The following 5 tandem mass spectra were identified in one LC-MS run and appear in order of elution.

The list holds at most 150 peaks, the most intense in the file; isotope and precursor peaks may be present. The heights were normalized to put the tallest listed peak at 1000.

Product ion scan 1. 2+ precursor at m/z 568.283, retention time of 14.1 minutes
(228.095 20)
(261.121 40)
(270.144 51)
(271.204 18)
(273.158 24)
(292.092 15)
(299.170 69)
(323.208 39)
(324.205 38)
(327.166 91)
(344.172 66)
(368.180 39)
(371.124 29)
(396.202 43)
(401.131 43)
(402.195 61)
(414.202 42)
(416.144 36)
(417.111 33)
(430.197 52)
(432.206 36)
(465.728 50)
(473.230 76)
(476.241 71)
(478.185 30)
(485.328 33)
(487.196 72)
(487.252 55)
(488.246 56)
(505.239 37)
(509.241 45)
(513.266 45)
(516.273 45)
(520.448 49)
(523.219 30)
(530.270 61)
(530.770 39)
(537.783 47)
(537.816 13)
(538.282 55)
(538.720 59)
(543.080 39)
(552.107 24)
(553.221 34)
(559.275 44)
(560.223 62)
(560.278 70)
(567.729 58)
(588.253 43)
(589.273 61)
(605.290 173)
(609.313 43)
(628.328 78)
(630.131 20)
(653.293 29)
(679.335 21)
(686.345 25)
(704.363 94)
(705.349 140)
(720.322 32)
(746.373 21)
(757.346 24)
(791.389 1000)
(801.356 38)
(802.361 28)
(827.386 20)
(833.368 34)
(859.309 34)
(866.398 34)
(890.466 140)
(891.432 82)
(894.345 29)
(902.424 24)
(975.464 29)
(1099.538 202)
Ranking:
- SGTVSVNEQSK [high]
PTMs: none; Monoisotopic mass: 1134.5517 Da; Species: Caulobacter vibrioides
Assigned peaks:
791.39,y7+
605.29,y5+
890.47,y8+
704.36,y6+
327.17,b4-H2O+
473.23,y4-H2O+
344.17,y6-NH3++
487.25,y9-H2O++
430.20,SVNE internal
513.27,b6-H2O+
559.28,p-H2O++
396.20,y7++
588.25,y5-NH3+
414.20,b5-H2O+
432.21,b5+
686.35,y6-H2O+
757.35,b8-NH3+
902.42,b9+
228.10,b3-H2O+

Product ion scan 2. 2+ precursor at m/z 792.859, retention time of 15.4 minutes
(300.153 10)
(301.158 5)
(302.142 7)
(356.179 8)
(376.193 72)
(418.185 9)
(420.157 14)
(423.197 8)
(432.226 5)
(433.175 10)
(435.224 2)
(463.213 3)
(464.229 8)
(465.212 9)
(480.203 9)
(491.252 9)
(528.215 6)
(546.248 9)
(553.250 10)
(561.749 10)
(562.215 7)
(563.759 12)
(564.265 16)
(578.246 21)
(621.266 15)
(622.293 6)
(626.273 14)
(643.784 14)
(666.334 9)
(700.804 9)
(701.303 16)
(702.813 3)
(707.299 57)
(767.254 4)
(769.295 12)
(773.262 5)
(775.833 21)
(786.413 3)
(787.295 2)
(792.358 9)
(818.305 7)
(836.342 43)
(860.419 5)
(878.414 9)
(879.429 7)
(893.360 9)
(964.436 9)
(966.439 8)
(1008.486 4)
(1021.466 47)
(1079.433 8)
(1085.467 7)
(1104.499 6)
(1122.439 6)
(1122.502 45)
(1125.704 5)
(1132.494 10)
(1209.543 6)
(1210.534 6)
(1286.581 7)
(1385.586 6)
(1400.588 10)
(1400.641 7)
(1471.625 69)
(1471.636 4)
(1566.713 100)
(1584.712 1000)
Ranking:
- IADYTGKEESDGSGR [high]
PTMs: none; Monoisotopic mass: 1583.7063 Da; Species: Caulobacter vibrioides
Assigned peaks:
1584.71,p+
376.19,y4+
1471.63,y14+
707.30,y7+
1021.47,y10+
1122.50,y11+
836.34,y8+
578.25,y6+
564.27,b5+
1400.59,y13+
561.75,y11++
300.15,b3+
553.25,y11-NH3++
546.25,b5-H2O+
700.80,y13++
878.41,b8+
964.44,y9+
302.14,y3-NH3+
1209.54,b11+
1104.50,y11-H2O+
860.42,b8-H2O+
463.21,b4+
435.22,a4+

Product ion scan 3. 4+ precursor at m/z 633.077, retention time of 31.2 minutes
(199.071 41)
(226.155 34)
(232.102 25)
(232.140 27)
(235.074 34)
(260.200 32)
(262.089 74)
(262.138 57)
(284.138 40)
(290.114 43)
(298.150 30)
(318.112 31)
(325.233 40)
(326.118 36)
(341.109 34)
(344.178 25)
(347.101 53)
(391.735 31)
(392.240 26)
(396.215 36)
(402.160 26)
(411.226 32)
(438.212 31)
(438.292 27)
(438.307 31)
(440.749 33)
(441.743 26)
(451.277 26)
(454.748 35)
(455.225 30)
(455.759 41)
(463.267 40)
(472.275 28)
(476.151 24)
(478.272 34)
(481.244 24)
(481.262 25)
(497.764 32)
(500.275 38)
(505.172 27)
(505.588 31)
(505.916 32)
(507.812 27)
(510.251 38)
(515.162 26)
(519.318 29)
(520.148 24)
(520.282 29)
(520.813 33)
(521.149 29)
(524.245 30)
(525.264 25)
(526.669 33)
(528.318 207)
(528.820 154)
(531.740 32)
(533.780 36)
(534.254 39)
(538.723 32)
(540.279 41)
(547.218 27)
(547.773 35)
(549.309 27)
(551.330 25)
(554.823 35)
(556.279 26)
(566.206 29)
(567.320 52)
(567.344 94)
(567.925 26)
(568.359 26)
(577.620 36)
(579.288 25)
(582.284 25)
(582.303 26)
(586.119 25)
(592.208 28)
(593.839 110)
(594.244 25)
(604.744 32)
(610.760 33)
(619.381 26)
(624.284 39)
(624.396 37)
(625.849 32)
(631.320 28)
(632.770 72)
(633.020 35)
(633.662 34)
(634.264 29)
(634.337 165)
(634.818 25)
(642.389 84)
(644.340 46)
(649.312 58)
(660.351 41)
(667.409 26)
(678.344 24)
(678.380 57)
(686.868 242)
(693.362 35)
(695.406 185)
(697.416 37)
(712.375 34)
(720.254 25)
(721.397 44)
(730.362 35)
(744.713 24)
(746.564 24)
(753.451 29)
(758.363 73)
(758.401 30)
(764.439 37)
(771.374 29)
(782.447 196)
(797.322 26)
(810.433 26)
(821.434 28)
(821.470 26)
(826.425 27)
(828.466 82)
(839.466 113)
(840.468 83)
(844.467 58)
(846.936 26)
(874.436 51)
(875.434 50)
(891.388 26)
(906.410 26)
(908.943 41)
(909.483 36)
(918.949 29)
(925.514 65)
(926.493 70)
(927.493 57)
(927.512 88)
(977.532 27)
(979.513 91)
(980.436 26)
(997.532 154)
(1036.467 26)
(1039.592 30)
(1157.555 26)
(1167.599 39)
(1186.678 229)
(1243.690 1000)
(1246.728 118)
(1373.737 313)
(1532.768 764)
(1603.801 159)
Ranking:
- KPVLEGASGSAC(cam)EGMLSGRPTVVAR [high]
PTMs: carbamidomethylation on C12; Monoisotopic mass: 2528.2839 Da; Species: Caulobacter vibrioides
Assigned peaks:
1243.69,y12+
1532.77,y14+
686.87,y13++
1186.68,y11+
528.32,y10++
782.45,b8+
695.41,b7+
1603.80,y15+
528.82,y10++ isotope
997.53,b11+
839.47,b9+
593.84,y11++
567.34,b5+
979.51,b11-H2O+
642.39,y6+
840.47,b9+ isotope
758.36,y14-NH3++
926.49,b10+
925.51,y9-NH3+
678.38,b7-NH3+
927.49,b10+ isotope
347.10,C(cam)EG internal
874.44,y17++
908.94,y18-H2O++
463.27,y9-NH3++
764.44,b8-H2O+
454.75,b10-H2O++
226.16,b2+
411.23,b9-H2O++
318.11,EGM internal
438.31,b4+
519.32,y10-H2O++
1157.56,b12+
667.41,a7+
579.29,b12++

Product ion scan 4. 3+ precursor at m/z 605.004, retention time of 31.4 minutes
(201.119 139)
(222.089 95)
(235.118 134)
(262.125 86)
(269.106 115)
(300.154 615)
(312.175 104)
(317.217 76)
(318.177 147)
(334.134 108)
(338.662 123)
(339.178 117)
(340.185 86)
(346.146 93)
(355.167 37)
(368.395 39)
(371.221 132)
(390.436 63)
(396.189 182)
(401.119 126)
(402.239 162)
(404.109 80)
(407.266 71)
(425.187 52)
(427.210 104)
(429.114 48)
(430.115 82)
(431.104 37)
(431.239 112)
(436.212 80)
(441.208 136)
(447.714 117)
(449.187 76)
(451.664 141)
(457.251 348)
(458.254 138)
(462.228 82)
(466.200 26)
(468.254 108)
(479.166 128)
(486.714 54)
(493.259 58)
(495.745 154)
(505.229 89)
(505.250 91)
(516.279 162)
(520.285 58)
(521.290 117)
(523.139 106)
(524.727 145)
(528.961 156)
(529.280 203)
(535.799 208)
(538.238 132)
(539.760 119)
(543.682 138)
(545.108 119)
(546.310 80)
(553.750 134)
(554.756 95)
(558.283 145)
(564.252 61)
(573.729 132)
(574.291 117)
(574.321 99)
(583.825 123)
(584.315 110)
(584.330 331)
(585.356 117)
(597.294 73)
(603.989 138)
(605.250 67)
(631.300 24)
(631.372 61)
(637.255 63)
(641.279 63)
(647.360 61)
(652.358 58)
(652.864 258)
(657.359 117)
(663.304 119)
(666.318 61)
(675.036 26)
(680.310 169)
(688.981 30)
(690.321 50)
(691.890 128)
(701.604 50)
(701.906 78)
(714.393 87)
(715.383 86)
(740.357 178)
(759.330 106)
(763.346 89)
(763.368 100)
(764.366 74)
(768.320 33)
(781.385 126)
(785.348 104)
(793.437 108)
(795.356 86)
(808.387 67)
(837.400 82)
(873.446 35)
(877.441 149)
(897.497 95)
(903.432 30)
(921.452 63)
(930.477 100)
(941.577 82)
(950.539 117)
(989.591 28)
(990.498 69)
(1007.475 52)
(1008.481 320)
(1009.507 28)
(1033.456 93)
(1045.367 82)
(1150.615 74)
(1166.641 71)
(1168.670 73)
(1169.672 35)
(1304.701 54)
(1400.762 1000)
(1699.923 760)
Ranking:
- IDALPHPEIIEKPQGR [high]
PTMs: none; Monoisotopic mass: 1811.9894 Da; Species: Caulobacter vibrioides
Assigned peaks:
1400.76,y12+
1699.92,y15+
300.15,b3+
457.25,y4+
458.25,y4+ isotope
691.89,y12-H2O++
583.83,y10++
585.36,y5+
714.39,y6+
340.19,PEI internal
1166.64,y10+
647.36,b6+
652.36,y11++
873.45,b8+

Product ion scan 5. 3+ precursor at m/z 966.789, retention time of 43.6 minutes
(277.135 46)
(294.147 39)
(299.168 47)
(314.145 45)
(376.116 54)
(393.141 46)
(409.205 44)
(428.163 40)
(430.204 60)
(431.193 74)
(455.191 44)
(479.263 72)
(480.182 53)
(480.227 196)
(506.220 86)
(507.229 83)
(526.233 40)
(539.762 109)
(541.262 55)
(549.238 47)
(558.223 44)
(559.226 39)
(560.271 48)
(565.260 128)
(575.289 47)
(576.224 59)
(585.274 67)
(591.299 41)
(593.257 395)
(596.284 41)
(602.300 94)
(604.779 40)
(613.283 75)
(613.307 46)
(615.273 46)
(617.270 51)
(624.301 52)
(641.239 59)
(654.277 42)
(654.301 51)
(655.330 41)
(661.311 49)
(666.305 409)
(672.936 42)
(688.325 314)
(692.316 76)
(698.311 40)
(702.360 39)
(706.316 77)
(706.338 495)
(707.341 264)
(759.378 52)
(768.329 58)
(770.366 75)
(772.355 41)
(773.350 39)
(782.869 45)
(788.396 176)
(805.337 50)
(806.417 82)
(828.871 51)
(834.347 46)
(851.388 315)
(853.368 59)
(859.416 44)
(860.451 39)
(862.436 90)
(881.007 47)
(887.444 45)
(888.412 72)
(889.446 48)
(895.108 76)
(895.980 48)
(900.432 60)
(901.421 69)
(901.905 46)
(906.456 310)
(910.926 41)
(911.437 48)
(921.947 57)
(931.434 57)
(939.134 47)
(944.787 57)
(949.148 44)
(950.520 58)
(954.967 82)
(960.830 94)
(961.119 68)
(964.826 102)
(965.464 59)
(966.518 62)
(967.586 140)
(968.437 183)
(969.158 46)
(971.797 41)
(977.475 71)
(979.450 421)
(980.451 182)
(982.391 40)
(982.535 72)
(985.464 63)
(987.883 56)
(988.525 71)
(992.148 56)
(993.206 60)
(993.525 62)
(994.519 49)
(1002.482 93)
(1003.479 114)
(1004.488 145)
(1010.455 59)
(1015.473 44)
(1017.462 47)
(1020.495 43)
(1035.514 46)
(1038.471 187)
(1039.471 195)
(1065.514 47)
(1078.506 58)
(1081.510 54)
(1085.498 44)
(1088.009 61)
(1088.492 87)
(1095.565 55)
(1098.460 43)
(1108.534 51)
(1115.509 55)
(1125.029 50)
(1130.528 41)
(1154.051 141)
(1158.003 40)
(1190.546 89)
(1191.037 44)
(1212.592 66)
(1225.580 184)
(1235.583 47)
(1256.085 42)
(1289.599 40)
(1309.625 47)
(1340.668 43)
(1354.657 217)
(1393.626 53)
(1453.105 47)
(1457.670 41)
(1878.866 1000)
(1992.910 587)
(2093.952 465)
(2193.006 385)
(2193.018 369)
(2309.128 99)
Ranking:
- SLNDYIVTNPGDGGAAQFVQGQWWM(ox)K [fairly high]
PTMs: oxidation on M25; Monoisotopic mass: 2897.3443 Da; Species: Caulobacter vibrioides
Assigned peaks:
1878.87,y17+
1992.91,y18+
706.34,b6+
2093.95,y19+
979.45,y7+
666.31,y4+
593.26,b5+
2193.02,y20+
851.39,y6+
688.33,b6-H2O+
906.46,b8+
707.34,b6+ isotope
480.23,y3+
1038.47,y19-H2O++
1225.58,y9+
980.45,y7+ isotope
788.40,b7-NH3+
565.26,a5+
1003.48,b9-NH3+
539.76,y8++
1002.48,b9-H2O+
1088.49,y20-NH3++
961.12,p-NH3+++
1088.01,y20-H2O++
576.22,b5-NH3+
1078.51,y8+
931.43,y17-NH3++
889.45,b8-NH3+
393.14,NDY internal
613.31,y9++
834.35,y6-NH3+
314.15,QGQ internal
455.19,PGDGGA internal
1020.50,b9+
1457.67,b15-NH3+
604.78,y9-NH3++
1289.60,b12+
294.15,y2+

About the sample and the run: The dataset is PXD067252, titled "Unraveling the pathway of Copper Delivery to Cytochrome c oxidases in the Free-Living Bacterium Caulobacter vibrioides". Material from Caulobacter vibrioides NA1000 was analysed. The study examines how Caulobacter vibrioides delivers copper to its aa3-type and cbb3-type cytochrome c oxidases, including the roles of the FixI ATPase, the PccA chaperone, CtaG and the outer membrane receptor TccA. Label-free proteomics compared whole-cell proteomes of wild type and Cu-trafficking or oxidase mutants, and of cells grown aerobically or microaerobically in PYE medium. Recorded for this sample: strain: NA1000; material: whole cells. Digested with trypsin. The mass spectrometer was timsTOF Pro.